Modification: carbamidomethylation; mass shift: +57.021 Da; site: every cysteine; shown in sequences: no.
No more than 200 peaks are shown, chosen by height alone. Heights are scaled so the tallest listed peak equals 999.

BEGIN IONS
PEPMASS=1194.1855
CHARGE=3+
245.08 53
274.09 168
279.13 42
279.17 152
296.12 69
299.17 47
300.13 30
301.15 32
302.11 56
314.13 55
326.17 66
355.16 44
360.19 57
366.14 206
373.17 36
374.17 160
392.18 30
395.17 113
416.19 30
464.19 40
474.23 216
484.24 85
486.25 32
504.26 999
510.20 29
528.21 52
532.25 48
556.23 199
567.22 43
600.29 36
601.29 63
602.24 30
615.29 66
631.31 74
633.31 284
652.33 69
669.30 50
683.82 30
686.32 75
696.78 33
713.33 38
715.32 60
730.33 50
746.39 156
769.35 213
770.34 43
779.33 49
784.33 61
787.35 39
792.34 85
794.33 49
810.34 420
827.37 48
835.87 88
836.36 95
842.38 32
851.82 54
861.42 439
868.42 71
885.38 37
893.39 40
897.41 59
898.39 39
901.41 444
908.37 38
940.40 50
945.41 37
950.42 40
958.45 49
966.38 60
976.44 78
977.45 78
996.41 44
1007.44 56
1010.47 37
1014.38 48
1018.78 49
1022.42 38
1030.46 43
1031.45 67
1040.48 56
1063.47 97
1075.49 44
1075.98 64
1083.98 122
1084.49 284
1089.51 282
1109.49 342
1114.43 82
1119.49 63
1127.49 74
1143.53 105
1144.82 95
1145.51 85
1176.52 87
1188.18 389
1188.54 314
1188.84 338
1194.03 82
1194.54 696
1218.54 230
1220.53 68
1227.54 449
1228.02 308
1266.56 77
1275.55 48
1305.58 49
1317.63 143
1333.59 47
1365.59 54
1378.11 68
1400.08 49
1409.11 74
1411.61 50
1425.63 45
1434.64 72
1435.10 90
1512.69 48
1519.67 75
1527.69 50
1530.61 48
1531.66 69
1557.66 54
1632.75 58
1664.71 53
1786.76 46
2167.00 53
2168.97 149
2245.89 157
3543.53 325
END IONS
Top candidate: not identified
Neutral mass: 3579.535 Da

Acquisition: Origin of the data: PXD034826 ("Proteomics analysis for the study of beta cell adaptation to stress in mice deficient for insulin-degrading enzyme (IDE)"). Sample origin: Mus musculus. Sample details: strain: NOD; material: pancreatic islets. Cleavage enzyme: trypsin. Instrument: timsTOF. Multiply charged fragments may be listed at their singly charged m/z, since the data were charge-deconvoluted.